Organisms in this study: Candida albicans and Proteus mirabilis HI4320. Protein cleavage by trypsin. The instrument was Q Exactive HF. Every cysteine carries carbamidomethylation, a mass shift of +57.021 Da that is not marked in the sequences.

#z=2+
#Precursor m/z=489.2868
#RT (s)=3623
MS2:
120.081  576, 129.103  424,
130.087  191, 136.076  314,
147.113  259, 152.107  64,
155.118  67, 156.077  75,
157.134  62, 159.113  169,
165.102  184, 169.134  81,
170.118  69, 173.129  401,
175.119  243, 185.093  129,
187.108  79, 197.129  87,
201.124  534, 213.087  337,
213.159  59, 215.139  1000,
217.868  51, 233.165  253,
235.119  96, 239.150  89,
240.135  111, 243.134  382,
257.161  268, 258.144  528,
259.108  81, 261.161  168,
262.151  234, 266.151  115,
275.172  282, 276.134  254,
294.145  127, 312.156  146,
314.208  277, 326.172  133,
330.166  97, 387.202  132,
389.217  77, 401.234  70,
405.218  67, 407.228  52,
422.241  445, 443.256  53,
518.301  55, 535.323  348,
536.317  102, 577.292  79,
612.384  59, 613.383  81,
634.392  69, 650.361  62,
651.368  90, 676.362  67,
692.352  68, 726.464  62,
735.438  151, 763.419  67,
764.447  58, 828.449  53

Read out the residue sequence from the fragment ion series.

For precursor m/z 489.2868 and charge 2+: neutral mass 976.559 Da.

y ions read from the C-terminal end; the starting point is water plus a proton (19.018):
y1 147.113: +128.095 = K
y2 275.172: +128.059 = Q
y3 422.241: +147.069 = F
y4 535.323: +113.082 = L/I
y5 634.392: +99.069 = V
y6 735.438: +101.046 = T
From the final y ion to the whole peptide (MH+): 242.13 = possibly E + L/I, or K + N (order not shown)

The b series goes from the N-terminus, and its starting value is a proton (1.007):
b2 243.134: +242.127 = possibly E + L/I, or K + N (order not shown)
b4 443.256: +200.122 = possibly L/I + S, or T + V (order not shown)

What the steps support is <242.127>TVLFQK; they leave the rest open. L stands for leucine or isoleucine, which have the same mass.

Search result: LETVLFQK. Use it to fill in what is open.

242.127 Da is LE, whose residues add up to 242.127.
Calculated mass 976.559 Da; observed 976.559 Da.

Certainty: very strong, 99%
Peak annotations: F immonium at 120.081 | y1-18 at 129.103 | y1-17 at 130.087 | y1 at 147.113 | a2 at 215.139 | b2 at 243.134 | y2-18 at 257.161 | y2-17 at 258.144 | y2 at 275.172 | int ETV-18 at 312.156 | int TVL at 314.208 | b3-18 at 326.172 | int ETV at 330.166 | int LFQ at 389.217 | y3-17 at 405.218 | y3 at 422.241 | b4 at 443.256 | y4-17 at 518.301 | y4 at 535.323 | y5 at 634.392 | y6 at 735.438